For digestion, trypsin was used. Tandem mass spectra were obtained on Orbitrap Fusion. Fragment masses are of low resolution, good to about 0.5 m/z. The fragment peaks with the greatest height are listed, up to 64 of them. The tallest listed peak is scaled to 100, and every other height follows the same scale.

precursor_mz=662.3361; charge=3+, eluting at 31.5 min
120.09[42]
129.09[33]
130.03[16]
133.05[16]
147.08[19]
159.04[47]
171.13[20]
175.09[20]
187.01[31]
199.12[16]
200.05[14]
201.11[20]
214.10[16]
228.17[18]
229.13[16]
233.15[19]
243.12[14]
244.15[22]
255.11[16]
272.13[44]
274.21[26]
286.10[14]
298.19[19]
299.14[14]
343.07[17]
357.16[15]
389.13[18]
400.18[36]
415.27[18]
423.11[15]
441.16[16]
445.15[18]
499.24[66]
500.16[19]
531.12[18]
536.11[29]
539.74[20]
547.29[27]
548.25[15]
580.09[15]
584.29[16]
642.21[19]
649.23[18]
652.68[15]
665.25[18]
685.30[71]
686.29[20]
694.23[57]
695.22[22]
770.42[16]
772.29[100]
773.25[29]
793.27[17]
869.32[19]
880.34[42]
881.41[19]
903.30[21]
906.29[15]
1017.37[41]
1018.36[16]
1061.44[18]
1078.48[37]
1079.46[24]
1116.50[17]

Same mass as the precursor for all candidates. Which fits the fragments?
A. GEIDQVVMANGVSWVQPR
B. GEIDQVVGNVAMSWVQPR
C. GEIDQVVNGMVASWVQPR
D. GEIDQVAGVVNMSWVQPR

Option D.

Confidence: confident
Assignments: 159.04 is imm. W, 175.09 is y1+, 187.01 is b2+, 255.11 is y2-NH3+, 272.13 is y2+, 400.18 is y3+, 415.27 is b4+, 499.24 is y4+, 500.16 is y4+ isotope, 642.21 is b6+, 685.30 is y5+, 686.29 is y5+ isotope, 770.42 is b8+, 772.29 is y6+, 773.25 is y6+ isotope, 793.27 is b15++, 869.32 is b9+, 903.30 is y7+, 1017.37 is y8+, 1018.36 is y8+ isotope, 1116.50 is y9+